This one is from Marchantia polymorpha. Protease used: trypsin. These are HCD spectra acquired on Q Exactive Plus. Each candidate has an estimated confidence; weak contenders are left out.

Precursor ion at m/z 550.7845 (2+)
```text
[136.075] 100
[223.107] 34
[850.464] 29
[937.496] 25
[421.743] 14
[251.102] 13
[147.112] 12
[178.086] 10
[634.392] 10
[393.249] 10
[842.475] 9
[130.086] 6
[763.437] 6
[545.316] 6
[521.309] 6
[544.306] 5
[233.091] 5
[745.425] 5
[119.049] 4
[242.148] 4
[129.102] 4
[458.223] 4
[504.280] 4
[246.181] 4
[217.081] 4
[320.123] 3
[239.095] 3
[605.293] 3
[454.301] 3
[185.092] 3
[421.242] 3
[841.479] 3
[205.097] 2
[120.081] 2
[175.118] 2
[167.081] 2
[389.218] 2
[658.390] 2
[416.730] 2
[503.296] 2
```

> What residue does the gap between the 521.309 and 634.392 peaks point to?
gap=113.083; residue=leucine or isoleucine (L/I); residue mass=113.084

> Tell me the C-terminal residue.
It is lysine (K).

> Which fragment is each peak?
147.112 [y1] | 246.181 [y2] | 393.249 [y3] | 521.309 [y4] | 634.392 [y5] | 763.437 [y6] | 850.464 [y7] | 937.496 [y8] | 251.102 [b2] | 129.102 [y1-H2O] | 130.086 [y1-NH3] | 503.296 [y4-H2O] | 504.280 [y4-NH3] | 745.425 [y6-H2O] | 416.730 [y7-H2O++] | 233.091 [b2-H2O] | 320.123 [b3-H2O] | 223.107 [a2] | 217.081 [SE internal] | 242.148 [LQ internal] | 389.218 [LQF internal] | 458.223 [SELQ internal] | 120.081 [immonium F] | 136.075 [immonium Y]

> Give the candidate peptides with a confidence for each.
YSSELQFVK, 99%